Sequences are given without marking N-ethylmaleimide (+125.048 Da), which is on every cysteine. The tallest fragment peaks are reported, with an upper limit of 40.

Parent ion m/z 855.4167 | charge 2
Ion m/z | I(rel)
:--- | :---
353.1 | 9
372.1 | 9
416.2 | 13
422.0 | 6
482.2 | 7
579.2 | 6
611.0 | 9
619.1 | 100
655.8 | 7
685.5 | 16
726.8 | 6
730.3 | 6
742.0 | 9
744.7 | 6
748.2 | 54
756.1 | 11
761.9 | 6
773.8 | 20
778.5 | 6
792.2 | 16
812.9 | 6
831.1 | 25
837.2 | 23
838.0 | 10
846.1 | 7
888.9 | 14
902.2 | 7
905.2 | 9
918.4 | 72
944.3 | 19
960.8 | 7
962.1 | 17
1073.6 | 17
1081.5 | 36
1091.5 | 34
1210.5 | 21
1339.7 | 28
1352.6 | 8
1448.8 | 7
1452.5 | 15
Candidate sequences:
#1 EQIEEYGLEPFIDK - near certain, 99%
Chemical formula: C78H116N16O27
Precursor mass error: -0.4 ppm
Intensity explained: 67%
Precursor neutral mass: 1708.819 Da
Fragment matches:
619.1: y5
748.2: y6
918.4: y8
1081.5: y9
1210.5: y10
1339.7: y11
1452.5: y12
726.8: y12^2
792.2: b6
962.1: b8
1091.5: b9
730.3: y6-H2O
353.1: b3-H2O
482.2: b4-H2O
611.0: b5-H2O
831.1: b7-H2O
944.3: b8-H2O

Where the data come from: Enzymatic digestion was performed using trypsin. Acquisition: CID on Orbitrap Fusion Lumos. Fragment tolerance: 0.5 m/z.